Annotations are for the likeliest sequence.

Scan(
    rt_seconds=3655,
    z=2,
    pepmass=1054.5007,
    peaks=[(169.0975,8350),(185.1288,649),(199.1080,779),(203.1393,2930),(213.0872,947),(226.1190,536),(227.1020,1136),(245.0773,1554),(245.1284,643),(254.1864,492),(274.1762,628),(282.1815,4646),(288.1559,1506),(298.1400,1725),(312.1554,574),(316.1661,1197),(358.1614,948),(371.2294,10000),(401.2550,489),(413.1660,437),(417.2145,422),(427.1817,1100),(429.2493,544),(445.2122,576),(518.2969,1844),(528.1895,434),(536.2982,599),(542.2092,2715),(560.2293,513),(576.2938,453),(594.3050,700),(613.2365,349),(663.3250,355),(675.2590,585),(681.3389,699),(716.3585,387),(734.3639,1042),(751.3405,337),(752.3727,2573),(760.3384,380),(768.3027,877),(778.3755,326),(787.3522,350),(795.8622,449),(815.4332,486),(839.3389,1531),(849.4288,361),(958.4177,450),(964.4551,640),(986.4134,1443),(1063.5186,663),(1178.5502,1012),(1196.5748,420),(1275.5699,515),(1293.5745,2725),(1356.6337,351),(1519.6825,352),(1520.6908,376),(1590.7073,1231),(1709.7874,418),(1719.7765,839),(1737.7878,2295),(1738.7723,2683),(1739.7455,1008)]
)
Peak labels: 169.0975 [internal AP]; 185.1288 [y2-H2O]; 199.1080 [internal PE-CO]; 203.1393 [y2]; 213.0872 [internal PD]; 227.1020 [internal PE]; 245.1284 [internal FP]; 274.1762 [y3]; 282.1815 [internal PAL]; 298.1400 [internal PEA]; 312.1554 [internal PDV]; 316.1661 [internal AFP]; 371.2294 [y4]; 413.1660 [internal DPEA]; 427.1817 [internal PDVD]; 429.2493 [internal FPAL]; 445.2122 [internal PEAF]; 518.2969 [y5]; 542.2092 [internal PDVDD]; 576.2938 [b6-H2O]; 594.3050 [b6]; 663.3250 [b7-H2O]; 681.3389 [b7]; 734.3639 [b8-H2O]; 751.3405 [b15-H2O^2+]; 752.3727 [b8]; 760.3384 [b15^2+]; 787.3522 [b16-NH3^2+]; 795.8622 [b16^2+]; 815.4332 [y8]; 849.4288 [b9]; 964.4551 [b10]; 1063.5186 [b11]; 1178.5502 [b12]; 1275.5699 [b13-H2O]; 1293.5745 [b13]; 1356.6337 [y13]; 1519.6825 [b15]; 1520.6908 [b15 13C]; 1590.7073 [b16]; 1709.7874 [a17]; 1719.7765 [b17-H2O]; 1737.7878 [b17]
Assignment: TDK(+4)SSASAPDVDDPEAFPALA, 0.99
PTMs: a SILAC label on K3
Chemical formula: C90H134[2H]4N22O36
Theoretical neutral mass: 2106.9895 Da
Backbone bonds with an ion: 13 of 20
Protein match: SERPINE1 mRNA-binding protein 1 (SERBP1, Q8NC51)
Location: 388-408
Protein's organism: Homo sapiens
Precursor neutral mass: 2106.987 Da
Residues the ladder does not order: T1-A6, P14-E15, L20-A21

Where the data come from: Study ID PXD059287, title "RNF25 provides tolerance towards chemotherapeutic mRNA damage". Origin (species): Homo sapiens. The sample: strain: HAP1; material: cells; dose: 5 µM; time: 4 hours; extract: diGly (ubiquitin remnant) peptide enrichment. The proteins underwent trypsin digestion. Instrument: Q Exactive Plus, HCD.